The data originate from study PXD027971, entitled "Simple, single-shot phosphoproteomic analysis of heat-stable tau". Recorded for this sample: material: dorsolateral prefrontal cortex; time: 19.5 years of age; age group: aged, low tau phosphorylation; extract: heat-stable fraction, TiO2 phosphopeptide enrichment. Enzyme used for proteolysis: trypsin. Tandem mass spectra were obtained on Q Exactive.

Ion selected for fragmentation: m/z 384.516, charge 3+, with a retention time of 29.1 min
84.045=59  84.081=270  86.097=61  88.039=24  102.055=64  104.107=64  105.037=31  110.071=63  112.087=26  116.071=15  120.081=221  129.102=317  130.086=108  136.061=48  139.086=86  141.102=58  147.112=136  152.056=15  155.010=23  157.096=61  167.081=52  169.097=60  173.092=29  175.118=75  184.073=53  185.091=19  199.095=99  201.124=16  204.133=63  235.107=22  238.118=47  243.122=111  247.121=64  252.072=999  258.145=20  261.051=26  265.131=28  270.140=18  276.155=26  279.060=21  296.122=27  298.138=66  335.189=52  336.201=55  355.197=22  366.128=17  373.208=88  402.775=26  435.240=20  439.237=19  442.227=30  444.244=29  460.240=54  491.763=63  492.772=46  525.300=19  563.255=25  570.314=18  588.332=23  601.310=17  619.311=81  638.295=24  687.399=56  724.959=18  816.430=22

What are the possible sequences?
1) S(+79.97)PAEVKSPEK	99%

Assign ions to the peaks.
- 84.045: E-H2O immonium
- 84.081: K-NH3 immonium
- 102.055: E immonium
- 129.102: y1-H2O
- 130.086: y1-NH3
- 147.112: y1
- 167.081: b2-H3PO4
- 238.118: b3-H3PO4
- 258.145: y2-H2O
- 276.155: y2
- 355.197: y3-H2O
- 373.208: y3
- 435.240: y8-H2O(2+)
- 442.227: y4-H2O
- 444.244: y8(2+)
- 460.240: y4
- 492.772: y9(2+)
- 570.314: y5-H2O
- 588.332: y5
- 687.399: y6
- 816.430: y7

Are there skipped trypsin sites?
1, namely after K6.

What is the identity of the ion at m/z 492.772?
m/z 492.772, ion y9(2+), the last 9 residues (PAEVKSPEK), charge 2+.

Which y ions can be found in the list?
y1, y2, y3, y4, y5, y6, y7, y8 and y9.